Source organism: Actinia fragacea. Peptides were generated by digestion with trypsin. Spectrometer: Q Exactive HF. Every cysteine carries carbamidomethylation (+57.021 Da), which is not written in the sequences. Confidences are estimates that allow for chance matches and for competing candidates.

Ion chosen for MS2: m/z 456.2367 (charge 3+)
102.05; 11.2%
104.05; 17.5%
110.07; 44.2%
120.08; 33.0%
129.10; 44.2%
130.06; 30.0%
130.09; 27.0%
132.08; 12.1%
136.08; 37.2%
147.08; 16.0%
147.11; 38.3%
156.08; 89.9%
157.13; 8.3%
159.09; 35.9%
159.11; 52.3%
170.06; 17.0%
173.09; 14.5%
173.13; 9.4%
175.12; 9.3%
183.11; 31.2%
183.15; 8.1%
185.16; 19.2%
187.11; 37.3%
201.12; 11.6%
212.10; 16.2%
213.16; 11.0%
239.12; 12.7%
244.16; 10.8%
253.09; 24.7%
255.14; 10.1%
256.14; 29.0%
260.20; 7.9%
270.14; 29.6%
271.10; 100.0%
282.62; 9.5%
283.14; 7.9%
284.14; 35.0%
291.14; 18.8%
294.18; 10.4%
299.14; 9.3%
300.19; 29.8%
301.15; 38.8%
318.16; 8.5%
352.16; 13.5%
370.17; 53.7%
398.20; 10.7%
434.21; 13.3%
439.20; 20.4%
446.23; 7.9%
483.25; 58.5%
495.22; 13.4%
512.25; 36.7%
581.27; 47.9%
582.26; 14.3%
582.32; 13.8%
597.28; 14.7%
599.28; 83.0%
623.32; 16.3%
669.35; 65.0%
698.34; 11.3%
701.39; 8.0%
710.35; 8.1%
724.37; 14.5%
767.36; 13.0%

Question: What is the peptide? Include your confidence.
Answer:
#1 KGDPNSVSVLVDH 99%

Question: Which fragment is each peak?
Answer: 271.10 = y2, 156.08 = y1, 599.28 = b6, 669.35 = y6, 483.25 = y4, 370.17 = y3, 159.11 = internal SV-CO, 581.27 = b6-H2O, 110.07 = H immonium, 301.15 = b3, 187.11 = internal SV, 512.25 = b5, 300.19 = internal SVL, 253.09 = y2-H2O, 185.16 = internal VL-CO, 291.14 = b6-H2O^2+, 212.10 = internal PN, 582.32 = y5, 352.16 = y3-H2O, 495.22 = b5-NH3, 434.21 = b9-NH3^2+, 767.36 = b8-H2O, 698.34 = b7, 213.16 = internal VL, 398.20 = b4, 299.14 = internal PNS, 283.14 = b3-H2O

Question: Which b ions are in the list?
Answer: b3, b4, b5, b6 and b7.

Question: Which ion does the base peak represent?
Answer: The peak at m/z 271.10 is the ion y2, which here means the last 2 residues (DH), charge 1+.

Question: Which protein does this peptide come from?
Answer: Tight junction protein ZO-1-like isoform X1 (LOC116307187, A0A6P8J083, Actinia tenebrosa), residues 1672 to 1684.

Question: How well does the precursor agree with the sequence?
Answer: Computed m/z 456.2369, giving -0.4 ppm error.